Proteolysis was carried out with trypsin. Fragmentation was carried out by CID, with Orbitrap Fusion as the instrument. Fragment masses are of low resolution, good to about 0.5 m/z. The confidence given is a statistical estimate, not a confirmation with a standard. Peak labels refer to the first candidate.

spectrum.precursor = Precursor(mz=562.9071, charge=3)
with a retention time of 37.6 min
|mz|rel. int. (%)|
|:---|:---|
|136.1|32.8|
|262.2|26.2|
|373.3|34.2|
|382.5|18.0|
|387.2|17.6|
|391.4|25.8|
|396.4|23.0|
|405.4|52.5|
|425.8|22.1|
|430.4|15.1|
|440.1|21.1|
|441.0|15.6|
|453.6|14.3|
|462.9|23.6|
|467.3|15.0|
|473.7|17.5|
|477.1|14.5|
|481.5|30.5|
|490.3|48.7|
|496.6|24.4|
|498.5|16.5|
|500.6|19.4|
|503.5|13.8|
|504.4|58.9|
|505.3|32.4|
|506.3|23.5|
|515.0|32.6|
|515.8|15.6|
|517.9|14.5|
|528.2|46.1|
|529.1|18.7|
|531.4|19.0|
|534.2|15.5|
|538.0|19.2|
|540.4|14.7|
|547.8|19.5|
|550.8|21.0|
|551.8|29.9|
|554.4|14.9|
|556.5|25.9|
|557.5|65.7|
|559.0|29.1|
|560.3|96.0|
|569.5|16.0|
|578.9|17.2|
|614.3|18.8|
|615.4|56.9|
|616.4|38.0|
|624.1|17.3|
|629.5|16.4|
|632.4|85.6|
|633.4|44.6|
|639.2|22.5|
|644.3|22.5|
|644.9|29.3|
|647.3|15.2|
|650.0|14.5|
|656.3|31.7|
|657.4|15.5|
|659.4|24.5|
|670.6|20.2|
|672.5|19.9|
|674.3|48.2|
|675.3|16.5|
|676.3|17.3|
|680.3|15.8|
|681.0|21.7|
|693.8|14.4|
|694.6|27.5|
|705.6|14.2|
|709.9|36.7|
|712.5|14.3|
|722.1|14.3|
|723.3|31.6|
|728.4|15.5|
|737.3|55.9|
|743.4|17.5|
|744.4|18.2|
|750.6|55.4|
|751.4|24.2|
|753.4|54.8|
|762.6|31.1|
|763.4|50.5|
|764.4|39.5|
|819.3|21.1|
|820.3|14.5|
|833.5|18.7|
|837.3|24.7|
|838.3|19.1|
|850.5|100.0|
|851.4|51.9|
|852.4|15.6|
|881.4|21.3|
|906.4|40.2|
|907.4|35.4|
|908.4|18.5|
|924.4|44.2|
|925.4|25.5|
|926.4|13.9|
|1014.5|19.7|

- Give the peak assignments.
  262.2 (y(2)) | 391.4 (y(3)) | 504.4 (y(4)) | 632.4 (y(5)) | 763.4 (y(6)) | 850.5 (y(7)) | 425.8 (y(7)^2) | 550.8 (y(9)^2) | 705.6 (y(12)^2) | 762.6 (y(13)^2) | 674.3 (b(6)) | 837.3 (b(7)) | 924.4 (b(8)) | 462.9 (b(8)^2) | 528.2 (b(9)^2) | 614.3 (y(5)-H2O) | 656.3 (b(6)-H2O) | 387.2 (a(3)) | 136.1 (imm Y) | 633.4 (y(5) iso1) | 657.4 (b(6)-H2O iso1) | 675.3 (b(6) iso1) | 851.4 (y(7) iso1) | 925.4 (b(8) iso1)

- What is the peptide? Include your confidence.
  YNHDGSYSMQIEDK
Probability: 99%

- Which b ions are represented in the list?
  b6, b7, b8 and b9.

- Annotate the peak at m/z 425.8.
  The signal at m/z 425.8 is annotated y(7)^2: the last 7 residues (SMQIEDK), charge 2+.

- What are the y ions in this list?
  y2, y3, y4, y5, y6, y7, y9, y12 and y13.